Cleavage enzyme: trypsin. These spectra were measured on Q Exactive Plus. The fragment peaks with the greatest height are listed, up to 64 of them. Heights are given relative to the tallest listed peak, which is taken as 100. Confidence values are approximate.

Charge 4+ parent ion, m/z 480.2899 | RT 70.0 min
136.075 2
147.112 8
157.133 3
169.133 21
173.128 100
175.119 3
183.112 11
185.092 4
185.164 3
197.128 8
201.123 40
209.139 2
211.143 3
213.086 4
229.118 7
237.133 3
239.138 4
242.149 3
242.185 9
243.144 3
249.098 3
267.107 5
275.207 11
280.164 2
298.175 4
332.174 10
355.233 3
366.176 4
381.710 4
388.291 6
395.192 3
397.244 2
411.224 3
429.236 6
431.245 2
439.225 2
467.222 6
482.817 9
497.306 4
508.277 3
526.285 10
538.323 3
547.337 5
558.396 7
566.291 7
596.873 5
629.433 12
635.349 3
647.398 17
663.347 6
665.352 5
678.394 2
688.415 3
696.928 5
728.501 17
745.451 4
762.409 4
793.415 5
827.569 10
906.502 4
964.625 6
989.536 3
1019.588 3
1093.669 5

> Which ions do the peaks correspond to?
y1 147.112, y2 275.207, y3 388.291, y5 558.396, y6 629.433, y7 728.501, y8 827.569, y9 964.625, y9(2+) 482.817, y10 1093.669, y10(2+) 547.337, y11(2+) 596.873, y12(2+) 647.398, y13(2+) 696.928, y14(2+) 745.451, y14(3+) 497.306, b2 201.123, b4 429.236, b5 526.285, y13-17(2+) 688.415, b2-18 183.112, b4-18 411.224, b5-18 508.277, a2 173.128, int(PV-28) 169.133, int(DP-28) 185.092, int(PV) 197.128, int(HV-28) 209.139, int(DP) 213.086, int(LD) 229.118, int(HV) 237.133, int(AGI) 242.149, int(LK) 242.185, int(EH-18) 249.098, int(EH) 267.107, int(PVT-18) 280.164, int(PVT) 298.175, int(AGIL) 355.233, int(VEH) 366.176, int(PVTV) 397.244, int(TVEH) 467.222, int(PVTVEH) 663.347

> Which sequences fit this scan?
TVLDPVTVEHVVAGILKK
Confidence in the match: near certain, 99%

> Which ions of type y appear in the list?
y1, y2, y3, y5, y6, y7, y8, y9, y10, y11, y12, y13 and y14.

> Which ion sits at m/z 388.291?
The peak at m/z 388.291 is the ion y3, which here means the last 3 residues (LKK), charge 1+.

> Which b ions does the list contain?
b2, b4 and b5.

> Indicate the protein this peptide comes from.
Biotin carboxylase (ACC2, B7GEB5), residues 1410 to 1427.